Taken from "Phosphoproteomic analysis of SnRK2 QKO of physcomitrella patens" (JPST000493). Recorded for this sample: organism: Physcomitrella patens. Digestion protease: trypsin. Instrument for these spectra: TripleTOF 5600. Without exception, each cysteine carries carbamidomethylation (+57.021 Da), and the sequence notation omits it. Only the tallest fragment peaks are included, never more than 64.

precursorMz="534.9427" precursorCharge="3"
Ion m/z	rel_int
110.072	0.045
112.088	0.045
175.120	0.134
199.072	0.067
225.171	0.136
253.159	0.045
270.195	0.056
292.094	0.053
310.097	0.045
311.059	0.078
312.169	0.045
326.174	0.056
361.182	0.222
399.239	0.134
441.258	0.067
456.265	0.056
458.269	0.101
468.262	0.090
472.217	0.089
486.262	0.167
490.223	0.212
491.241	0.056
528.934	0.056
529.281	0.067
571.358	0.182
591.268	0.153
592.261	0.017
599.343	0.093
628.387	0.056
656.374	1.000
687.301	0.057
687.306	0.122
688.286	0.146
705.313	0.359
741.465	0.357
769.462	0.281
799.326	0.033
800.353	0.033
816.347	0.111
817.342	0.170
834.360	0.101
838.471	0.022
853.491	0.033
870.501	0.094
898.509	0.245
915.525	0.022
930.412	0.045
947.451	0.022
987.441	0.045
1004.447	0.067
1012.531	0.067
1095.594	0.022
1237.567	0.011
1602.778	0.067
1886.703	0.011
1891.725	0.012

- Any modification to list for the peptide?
  Yes, it is modified: deamidation on N13.

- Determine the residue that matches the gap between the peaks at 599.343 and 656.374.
  Measured gap 57.031 versus residue mass 57.021: a match to glycine (G).

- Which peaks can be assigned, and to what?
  [(112.088, "imm R-NH3"), (175.120, "y1"), (270.195, "b2"), (361.182, "y3"), (399.239, "b3"), (458.269, "a4"), (468.262, "b4-H2O"), (472.217, "y4-H2O"), (486.262, "b4"), (490.223, "y4"), (528.934, "p-H2O(3+)"), (571.358, "a5"), (591.268, "y5"), (599.343, "b5"), (656.374, "b6"), (687.306, "y6-H2O"), (688.286, "y6-NH3"), (705.313, "y6"), (741.465, "a7"), (769.462, "b7"), (816.347, "y7-H2O"), (817.342, "y7-NH3"), (834.360, "y7"), (870.501, "a8"), (898.509, "b8"), (930.412, "y8-NH3"), (947.451, "y8"), (987.441, "y9-NH3"), (1004.447, "y9"), (1012.531, "b9"), (1095.594, "b10-H2O")]

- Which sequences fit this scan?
  RLESIGLENTEAN[Deamidated]R
Est. probability: 98%
Other possibilities: none in contention

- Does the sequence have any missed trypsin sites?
  Number missed: 1, directly after R1.

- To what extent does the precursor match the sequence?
  The deviation from the calculated m/z of 534.9409 is +3.3 ppm.

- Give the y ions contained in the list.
  y1, y3, y4, y5, y6, y7, y8 and y9.

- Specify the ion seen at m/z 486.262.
  m/z 486.262: b4, the first 4 residues (RLES), charge 1+.